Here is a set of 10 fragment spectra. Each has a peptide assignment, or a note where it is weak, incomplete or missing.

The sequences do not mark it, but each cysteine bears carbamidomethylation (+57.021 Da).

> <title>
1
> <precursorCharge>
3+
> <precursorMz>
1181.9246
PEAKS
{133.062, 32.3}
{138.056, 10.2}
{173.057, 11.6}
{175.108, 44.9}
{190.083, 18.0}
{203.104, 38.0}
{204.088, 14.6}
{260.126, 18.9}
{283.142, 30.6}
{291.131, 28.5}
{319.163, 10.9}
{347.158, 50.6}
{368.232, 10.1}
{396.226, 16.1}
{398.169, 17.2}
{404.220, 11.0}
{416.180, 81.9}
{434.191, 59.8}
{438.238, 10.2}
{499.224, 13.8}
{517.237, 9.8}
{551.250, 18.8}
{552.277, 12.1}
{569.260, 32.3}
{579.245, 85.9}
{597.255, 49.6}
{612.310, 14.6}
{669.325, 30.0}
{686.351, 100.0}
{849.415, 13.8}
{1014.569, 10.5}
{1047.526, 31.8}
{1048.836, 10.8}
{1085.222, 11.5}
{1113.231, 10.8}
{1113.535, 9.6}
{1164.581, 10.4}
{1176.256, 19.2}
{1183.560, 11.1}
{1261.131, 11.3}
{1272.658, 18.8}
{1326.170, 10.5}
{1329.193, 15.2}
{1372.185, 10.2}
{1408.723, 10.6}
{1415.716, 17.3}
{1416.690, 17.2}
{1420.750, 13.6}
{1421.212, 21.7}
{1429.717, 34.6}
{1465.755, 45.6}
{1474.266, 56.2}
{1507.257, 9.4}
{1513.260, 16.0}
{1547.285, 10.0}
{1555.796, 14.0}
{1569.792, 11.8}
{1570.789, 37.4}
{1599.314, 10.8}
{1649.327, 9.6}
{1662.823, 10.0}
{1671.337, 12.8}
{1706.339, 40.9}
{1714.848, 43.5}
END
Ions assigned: nothing assigned
Proposed peptides: unknown

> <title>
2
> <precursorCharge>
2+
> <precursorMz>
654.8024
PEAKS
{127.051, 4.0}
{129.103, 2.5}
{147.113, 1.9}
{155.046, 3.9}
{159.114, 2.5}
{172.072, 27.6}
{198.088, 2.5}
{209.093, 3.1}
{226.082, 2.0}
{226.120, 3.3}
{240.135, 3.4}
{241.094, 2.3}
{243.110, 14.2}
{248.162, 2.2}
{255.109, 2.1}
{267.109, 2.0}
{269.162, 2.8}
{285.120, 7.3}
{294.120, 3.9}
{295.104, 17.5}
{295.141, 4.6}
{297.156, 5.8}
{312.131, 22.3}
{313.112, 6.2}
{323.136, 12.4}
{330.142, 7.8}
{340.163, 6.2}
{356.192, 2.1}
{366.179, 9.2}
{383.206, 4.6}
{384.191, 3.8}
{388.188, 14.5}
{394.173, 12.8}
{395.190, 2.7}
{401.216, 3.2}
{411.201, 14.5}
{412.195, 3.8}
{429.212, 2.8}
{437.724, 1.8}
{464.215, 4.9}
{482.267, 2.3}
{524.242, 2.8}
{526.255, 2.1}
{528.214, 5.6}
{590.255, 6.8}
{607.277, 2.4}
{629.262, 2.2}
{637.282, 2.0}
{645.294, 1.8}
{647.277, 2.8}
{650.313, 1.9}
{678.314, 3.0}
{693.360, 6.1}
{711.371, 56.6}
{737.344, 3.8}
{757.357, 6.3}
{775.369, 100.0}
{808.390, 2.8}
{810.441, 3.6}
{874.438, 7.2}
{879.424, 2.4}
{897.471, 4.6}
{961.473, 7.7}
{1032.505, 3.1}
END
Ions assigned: nothing assigned
Proposed peptides: unidentified

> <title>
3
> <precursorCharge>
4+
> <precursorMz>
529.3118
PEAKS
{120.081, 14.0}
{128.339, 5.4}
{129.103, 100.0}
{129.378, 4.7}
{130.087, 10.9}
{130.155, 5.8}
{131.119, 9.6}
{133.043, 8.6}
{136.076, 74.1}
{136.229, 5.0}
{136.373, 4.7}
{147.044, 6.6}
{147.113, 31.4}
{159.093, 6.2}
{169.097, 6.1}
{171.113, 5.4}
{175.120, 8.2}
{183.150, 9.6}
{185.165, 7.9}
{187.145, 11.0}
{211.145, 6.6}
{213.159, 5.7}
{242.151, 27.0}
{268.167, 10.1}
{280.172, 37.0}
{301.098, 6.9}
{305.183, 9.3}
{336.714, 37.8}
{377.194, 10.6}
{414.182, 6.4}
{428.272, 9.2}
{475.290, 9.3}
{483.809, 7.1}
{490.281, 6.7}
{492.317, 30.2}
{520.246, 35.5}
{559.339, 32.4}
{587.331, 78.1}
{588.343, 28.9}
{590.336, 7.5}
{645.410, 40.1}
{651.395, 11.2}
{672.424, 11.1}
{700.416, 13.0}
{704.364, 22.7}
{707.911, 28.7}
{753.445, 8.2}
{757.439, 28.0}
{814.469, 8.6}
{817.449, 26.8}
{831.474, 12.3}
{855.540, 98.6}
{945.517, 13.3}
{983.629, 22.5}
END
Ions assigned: nothing assigned
Proposed peptides: none found

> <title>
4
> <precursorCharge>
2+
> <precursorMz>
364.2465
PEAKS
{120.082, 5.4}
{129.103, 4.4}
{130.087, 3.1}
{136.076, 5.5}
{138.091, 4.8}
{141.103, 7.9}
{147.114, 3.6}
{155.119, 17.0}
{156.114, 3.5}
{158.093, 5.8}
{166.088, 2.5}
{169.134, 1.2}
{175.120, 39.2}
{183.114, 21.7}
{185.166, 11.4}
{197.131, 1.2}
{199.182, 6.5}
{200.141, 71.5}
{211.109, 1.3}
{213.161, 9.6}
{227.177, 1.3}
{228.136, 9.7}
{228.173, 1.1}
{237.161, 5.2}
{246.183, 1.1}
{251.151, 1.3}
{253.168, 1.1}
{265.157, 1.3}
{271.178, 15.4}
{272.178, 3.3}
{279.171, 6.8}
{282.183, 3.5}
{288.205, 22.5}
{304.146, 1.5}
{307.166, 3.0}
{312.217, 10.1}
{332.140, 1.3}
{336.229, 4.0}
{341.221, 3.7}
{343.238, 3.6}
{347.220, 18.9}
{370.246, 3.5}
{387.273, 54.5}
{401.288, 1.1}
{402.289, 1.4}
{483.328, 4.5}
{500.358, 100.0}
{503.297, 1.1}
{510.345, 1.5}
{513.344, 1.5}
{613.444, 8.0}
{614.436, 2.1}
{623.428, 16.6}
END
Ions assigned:
ion	m/z
y4	500.358
a3	200.141
y3	387.273
y1	175.120
y2	288.205
y2-NH3	271.178
LV-CO internal	185.166
b3	228.136
LV internal	213.161
y1-NH3	158.093
y4-NH3	483.328
b4	341.221
y3-NH3	370.246
Proposed peptides:
#1 LGGLVLR 20%
#2 IGGLVLR 20%
These differ only by I and L, which have the same mass.

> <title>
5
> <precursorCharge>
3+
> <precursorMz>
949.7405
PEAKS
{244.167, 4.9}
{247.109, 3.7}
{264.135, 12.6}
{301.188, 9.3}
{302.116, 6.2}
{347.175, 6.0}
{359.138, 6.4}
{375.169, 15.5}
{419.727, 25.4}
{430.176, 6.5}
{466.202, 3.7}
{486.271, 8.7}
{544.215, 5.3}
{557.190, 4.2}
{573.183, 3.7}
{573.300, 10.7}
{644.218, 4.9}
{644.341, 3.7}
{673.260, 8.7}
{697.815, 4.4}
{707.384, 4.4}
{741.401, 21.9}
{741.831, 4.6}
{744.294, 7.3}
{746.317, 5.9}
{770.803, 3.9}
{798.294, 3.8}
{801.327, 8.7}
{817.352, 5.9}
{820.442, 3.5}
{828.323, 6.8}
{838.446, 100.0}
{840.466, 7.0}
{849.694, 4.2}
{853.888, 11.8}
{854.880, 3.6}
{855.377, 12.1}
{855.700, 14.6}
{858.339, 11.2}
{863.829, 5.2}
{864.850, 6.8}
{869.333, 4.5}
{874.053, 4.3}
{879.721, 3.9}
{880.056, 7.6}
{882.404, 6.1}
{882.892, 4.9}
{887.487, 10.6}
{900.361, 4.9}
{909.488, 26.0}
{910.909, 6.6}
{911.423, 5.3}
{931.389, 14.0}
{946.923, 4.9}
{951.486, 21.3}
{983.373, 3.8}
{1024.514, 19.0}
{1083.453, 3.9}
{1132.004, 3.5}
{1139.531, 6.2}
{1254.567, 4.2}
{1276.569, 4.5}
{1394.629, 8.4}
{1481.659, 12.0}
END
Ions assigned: nothing assigned
Proposed peptides: unknown

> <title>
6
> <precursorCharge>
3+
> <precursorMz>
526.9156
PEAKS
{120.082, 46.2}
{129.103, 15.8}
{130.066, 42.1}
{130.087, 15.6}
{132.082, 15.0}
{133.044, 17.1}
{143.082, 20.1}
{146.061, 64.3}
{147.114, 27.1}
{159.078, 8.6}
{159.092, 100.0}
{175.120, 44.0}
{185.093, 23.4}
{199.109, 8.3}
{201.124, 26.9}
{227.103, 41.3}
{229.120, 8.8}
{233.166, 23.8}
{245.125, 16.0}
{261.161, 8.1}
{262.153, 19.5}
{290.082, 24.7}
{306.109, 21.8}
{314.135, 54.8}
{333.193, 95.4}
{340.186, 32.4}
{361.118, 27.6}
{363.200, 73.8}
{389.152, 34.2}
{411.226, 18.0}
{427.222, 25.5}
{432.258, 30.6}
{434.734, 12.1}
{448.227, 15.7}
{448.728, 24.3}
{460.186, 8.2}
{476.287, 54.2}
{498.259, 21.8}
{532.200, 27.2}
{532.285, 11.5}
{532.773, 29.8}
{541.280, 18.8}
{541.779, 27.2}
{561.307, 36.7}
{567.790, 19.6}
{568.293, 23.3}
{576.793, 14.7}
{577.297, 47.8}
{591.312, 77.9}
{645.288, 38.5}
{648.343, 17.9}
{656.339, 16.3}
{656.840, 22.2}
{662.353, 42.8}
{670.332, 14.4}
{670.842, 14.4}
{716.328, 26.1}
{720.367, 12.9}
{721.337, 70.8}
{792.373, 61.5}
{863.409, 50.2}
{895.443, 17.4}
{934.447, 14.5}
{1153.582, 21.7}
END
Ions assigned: nothing assigned
Proposed peptides: no confident match

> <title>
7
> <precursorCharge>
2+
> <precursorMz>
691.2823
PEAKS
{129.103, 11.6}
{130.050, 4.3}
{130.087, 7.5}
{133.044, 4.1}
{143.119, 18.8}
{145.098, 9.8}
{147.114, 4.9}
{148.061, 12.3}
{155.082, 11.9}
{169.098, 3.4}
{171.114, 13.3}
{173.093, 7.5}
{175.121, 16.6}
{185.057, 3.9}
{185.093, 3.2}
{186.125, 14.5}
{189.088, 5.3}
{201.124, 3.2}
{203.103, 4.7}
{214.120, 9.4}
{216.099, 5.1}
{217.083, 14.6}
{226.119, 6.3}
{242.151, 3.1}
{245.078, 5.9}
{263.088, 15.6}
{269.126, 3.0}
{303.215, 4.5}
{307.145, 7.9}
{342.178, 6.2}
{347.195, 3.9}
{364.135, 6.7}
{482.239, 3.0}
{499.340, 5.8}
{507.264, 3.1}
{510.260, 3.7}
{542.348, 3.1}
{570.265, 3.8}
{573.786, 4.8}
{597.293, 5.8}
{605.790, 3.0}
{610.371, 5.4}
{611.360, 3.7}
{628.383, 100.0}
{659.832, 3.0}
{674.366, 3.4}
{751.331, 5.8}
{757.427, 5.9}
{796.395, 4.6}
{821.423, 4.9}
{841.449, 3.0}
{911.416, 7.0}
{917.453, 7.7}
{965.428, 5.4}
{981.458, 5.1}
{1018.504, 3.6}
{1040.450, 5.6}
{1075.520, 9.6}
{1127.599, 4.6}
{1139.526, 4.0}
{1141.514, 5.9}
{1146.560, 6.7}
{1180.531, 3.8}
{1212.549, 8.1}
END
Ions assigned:
ion	m/z
y2	263.088
a2	186.125
y1	148.061
b2	214.120
y3	364.135
b3	342.178
y2-H2O	245.078
y1-H2O	130.050
immonium C(cam)	133.044
b5-H2O	482.239
Proposed peptides:
#1 NVQSASDGCVTDE 75%

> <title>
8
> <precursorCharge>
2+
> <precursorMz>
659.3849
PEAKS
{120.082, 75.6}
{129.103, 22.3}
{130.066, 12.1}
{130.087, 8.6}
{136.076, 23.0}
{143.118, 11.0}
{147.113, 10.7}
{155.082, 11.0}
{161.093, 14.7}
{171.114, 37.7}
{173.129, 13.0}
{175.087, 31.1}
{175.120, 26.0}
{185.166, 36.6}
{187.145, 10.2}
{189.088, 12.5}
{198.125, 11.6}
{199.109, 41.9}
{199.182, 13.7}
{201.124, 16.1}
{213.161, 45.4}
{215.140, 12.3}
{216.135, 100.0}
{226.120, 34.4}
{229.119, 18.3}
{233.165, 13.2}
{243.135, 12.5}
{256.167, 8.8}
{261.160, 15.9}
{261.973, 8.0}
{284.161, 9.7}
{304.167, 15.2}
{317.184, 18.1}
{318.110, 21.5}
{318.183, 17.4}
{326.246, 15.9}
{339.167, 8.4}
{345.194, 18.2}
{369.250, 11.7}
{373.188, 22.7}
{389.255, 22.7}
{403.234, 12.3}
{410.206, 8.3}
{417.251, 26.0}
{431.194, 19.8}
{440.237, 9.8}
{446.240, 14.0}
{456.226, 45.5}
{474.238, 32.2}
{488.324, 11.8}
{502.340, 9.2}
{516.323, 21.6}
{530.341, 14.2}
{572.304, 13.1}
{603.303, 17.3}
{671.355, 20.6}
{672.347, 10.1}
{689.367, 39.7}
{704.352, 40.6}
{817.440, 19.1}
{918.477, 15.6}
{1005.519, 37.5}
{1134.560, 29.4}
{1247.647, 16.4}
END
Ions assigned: nothing assigned
Proposed peptides: unknown

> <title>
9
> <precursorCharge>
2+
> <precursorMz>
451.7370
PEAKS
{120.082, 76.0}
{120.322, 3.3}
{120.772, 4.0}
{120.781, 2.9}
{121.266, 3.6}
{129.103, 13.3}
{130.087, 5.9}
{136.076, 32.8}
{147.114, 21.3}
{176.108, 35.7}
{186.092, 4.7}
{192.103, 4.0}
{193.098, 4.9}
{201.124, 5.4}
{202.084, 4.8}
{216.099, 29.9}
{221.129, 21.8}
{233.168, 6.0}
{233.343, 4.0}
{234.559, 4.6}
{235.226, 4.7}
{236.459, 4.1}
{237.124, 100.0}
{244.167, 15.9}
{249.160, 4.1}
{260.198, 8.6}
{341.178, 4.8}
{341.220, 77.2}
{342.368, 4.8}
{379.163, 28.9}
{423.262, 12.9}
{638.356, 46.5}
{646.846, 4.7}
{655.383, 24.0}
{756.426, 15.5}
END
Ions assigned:
ion	m/z
a2	237.124
y5	638.356
immonium Y	136.076
YSQ internal	379.163
y1	147.114
y1-H2O	129.103
y3	423.262
y2	260.198
y1-NH3	130.087
Proposed peptides:
#1 TYSQYLK 70%

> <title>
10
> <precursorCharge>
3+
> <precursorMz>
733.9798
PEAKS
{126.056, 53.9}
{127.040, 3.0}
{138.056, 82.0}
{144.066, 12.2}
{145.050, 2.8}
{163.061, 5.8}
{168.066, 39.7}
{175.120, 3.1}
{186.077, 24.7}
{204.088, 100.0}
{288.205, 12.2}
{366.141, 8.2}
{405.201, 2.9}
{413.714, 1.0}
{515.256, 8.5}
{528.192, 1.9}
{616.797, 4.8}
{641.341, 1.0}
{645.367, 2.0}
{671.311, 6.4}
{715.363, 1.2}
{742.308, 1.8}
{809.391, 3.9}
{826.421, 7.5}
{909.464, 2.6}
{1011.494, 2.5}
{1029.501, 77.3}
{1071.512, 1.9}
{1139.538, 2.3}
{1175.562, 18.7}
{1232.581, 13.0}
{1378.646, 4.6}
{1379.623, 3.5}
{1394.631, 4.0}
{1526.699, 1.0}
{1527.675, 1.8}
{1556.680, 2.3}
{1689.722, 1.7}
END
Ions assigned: nothing assigned
Proposed peptides: no peptide assigned

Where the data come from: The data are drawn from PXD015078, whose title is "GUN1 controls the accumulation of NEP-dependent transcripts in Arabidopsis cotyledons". The sample was prepared from Arabidopsis thaliana. enzyme=trypsin. MS used: Q Exactive.